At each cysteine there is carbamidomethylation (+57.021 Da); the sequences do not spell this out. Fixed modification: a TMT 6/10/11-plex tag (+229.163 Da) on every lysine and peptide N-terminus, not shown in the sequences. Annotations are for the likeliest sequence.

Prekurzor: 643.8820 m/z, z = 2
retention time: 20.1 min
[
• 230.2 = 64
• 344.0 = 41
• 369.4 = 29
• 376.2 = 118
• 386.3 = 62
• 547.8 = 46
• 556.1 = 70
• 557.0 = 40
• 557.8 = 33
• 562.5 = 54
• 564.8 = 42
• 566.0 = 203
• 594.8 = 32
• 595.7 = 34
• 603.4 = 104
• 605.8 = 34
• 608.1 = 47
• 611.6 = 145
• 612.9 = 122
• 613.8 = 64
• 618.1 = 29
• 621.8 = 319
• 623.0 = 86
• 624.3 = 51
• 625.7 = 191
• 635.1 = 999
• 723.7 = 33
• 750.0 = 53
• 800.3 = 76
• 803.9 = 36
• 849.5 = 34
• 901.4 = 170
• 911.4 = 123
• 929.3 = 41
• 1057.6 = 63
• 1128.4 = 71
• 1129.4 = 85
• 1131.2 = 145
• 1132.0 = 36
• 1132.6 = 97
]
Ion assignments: 376.2 = y1 | 562.5 = y3 | 800.3 = y5 | 901.4 = y6 | 386.3 = b1 | 624.3 = b3 | 911.4 = b6 | 635.1 = precursor-H2O++
Putative peptide: RTHTGEK, firm
PTMs: only the fixed ones
Theoretical neutral mass: 1285.7508 Da
Explained intensity: 40%
Bonds covered: 5 of 6
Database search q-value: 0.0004
Order not shown by the fragments: G5-E6

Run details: Sample origin: Mus musculus. Proteins were cut into peptides with trypsin. Which instrument and fragmentation? Orbitrap Eclipse and CID. Fragments were measured at unit resolution, so match them within 0.5 m/z.